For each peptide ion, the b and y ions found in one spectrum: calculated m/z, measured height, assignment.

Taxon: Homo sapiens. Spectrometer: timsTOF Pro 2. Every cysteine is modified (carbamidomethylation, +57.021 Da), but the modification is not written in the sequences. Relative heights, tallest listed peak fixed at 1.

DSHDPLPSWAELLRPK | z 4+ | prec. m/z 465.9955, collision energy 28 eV
455.152 = 0.96 (b4)
513.351 = 0.36 (y4)
552.205 = 0.62 (b5)
598.843 = 1.00 (y10^2+)
626.435 = 0.60 (y5)
826.515 = 0.40 (y7)

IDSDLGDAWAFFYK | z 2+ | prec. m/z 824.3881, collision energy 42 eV
229.118 = 0.46 (b2)
310.176 = 0.64 (y2)
316.150 = 0.17 (b3)
431.177 = 0.83 (b4)
457.245 = 0.75 (y3)
544.261 = 0.58 (b5)
601.283 = 1.00 (b6)
604.313 = 0.61 (y4)
675.350 = 0.83 (y5)
716.310 = 0.37 (b7)
787.347 = 0.13 (b8)
861.429 = 0.66 (y6)
932.466 = 0.81 (y7)
973.426 = 0.37 (b9)
1044.463 = 0.42 (b10)
1047.493 = 0.77 (y8)
1104.515 = 0.69 (y9)
1191.532 = 0.29 (b11)
1217.599 = 0.95 (y10)
1332.626 = 0.40 (y11)
1419.658 = 0.53 (y12)
1501.663 = 0.18 (b13)
1534.685 = 0.24 (y13)

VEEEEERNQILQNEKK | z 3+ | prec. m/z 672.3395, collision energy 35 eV
275.208 = 0.33 (y2)
358.161 = 0.51 (b3)
518.293 = 0.45 (y4)
572.249 = 0.51 (b9^2+)
616.246 = 0.47 (b5)
628.791 = 0.39 (b10^2+)
635.865 = 0.50 (y10^2+)
646.352 = 0.41 (y5)
700.386 = 0.64 (y11^2+)
759.436 = 0.47 (y6)
764.908 = 0.29 (y12^2+)
829.429 = 0.69 (y13^2+)
872.520 = 0.43 (y7)
893.950 = 1.00 (y14^2+)
958.471 = 0.36 (y15^2+)
1143.491 = 0.37 (b9)
1256.575 = 0.36 (b10)
1497.718 = 0.31 (b12)

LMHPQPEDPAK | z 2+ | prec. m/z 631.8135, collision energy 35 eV
315.203 = 0.26 (y3)
607.302 = 0.38 (b5)
881.436 = 0.76 (y8)
948.424 = 0.11 (b8)
1045.477 = 1.00 (b9)

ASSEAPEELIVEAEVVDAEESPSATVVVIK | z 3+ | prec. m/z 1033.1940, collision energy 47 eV
446.188 = 0.44 (b5)
658.450 = 0.60 (y6)
801.326 = 0.67 (b8)
913.572 = 0.27 (y9)
986.510 = 0.85 (y19^2+)
1000.604 = 0.64 (y10)
1027.494 = 0.45 (b10)
1126.563 = 0.32 (b11)
1129.646 = 0.76 (y11)
1255.605 = 0.64 (b12)
1326.642 = 1.00 (b13)

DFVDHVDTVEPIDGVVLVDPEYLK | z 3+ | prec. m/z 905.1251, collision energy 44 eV
614.257 = 0.25 (b5)
627.786 = 0.74 (b11^2+)
649.356 = 0.68 (y5)
673.864 = 0.77 (y12^2+)
684.328 = 0.37 (b12^2+)
713.325 = 0.50 (b6)
764.383 = 0.52 (y6)
770.352 = 1.00 (b14^2+)
778.932 = 0.63 (y14^2+)
819.886 = 0.34 (b15^2+)
828.352 = 0.54 (b7)
863.451 = 0.59 (y7)
929.400 = 0.60 (b8)
976.535 = 0.23 (y8)
1028.468 = 0.31 (b9)
1075.603 = 0.47 (y9)
1157.511 = 0.64 (b10)
1174.672 = 0.38 (y10)
1231.693 = 0.38 (y11)
1346.720 = 0.41 (y12)
1539.696 = 0.21 (b14)

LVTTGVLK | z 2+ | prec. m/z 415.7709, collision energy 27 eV
260.197 = 0.17 (y2)
314.207 = 0.45 (b3)
416.287 = 0.34 (y4)
472.277 = 0.20 (b5)
517.334 = 0.17 (y5)
571.345 = 0.07 (b6)
618.382 = 1.00 (y6)
717.451 = 0.38 (y7)

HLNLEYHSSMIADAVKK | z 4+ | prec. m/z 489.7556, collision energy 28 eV
223.160 = 0.42 (y4^2+)
251.150 = 0.23 (b2)
275.208 = 0.60 (y2)
374.276 = 0.26 (y3)
445.313 = 0.30 (y4)
454.225 = 0.41 (b7^2+)
478.277 = 0.44 (b4)
497.741 = 0.51 (b8^2+)
525.287 = 0.33 (y10^2+)
541.257 = 0.62 (b9^2+)
560.340 = 0.40 (y5)
606.777 = 1.00 (b10^2+)
607.320 = 0.45 (b5)
631.377 = 0.35 (y6)
663.319 = 0.33 (b11^2+)
698.838 = 0.34 (b12^2+)
739.869 = 0.25 (y13^2+)
744.461 = 0.18 (y7)
756.351 = 0.28 (b13^2+)
770.383 = 0.08 (b6)
962.534 = 0.16 (y9)
1049.566 = 0.36 (y10)
1212.547 = 0.14 (b10)

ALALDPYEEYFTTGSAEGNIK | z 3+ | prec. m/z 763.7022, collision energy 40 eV
256.166 = 0.90 (b3)
775.394 = 0.58 (y8)
876.442 = 0.62 (y9)
977.490 = 1.00 (y10)
1002.478 = 0.48 (b9)
1124.558 = 0.56 (y11)
1165.541 = 0.29 (b10)

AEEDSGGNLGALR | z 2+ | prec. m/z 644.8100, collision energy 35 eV
359.240 = 0.57 (y3)
416.262 = 0.90 (y4)
529.346 = 0.97 (y5)
643.389 = 1.00 (y6)
700.410 = 0.38 (y7)
757.432 = 0.47 (y8)
760.274 = 0.57 (b8)
844.464 = 0.91 (y9)
959.490 = 0.39 (y10)
1088.533 = 0.55 (y11)
1114.501 = 0.51 (b12)

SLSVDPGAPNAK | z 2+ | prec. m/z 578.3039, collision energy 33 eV
201.123 = 0.26 (b2)
288.155 = 0.22 (b3)
332.193 = 0.26 (y3)
429.246 = 0.21 (y4)
500.283 = 0.15 (y5)
502.251 = 0.45 (b5)
557.304 = 0.27 (y6)
654.357 = 1.00 (y7)
727.362 = 0.15 (b8)
769.384 = 0.64 (y8)
868.452 = 0.46 (y9)
955.484 = 0.43 (y10)
1009.495 = 0.19 (b11)

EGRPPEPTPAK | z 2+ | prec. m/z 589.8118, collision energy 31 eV
315.203 = 1.00 (y3)
343.172 = 0.30 (b3)
513.303 = 0.96 (y5)
666.321 = 0.90 (b6)
836.451 = 0.83 (y8)
864.421 = 0.73 (b8)
1032.511 = 0.76 (b10)

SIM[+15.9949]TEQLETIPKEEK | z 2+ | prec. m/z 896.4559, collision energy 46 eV
348.159 = 1.00 (b3)
449.206 = 0.89 (b4)
630.346 = 0.94 (y5)
706.308 = 0.57 (b6)
819.392 = 0.43 (b7)
844.477 = 0.54 (y7)
973.520 = 0.54 (y8)
1049.482 = 0.70 (b9)
1086.604 = 0.50 (y9)
1214.663 = 0.27 (y10)
1343.705 = 0.24 (y11)
1444.753 = 0.61 (y12)
1516.756 = 0.26 (b13)

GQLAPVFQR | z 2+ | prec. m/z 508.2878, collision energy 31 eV
370.208 = 0.50 (b4)
549.314 = 0.31 (y4)
646.367 = 1.00 (y5)
717.404 = 0.37 (y6)
830.488 = 0.12 (y7)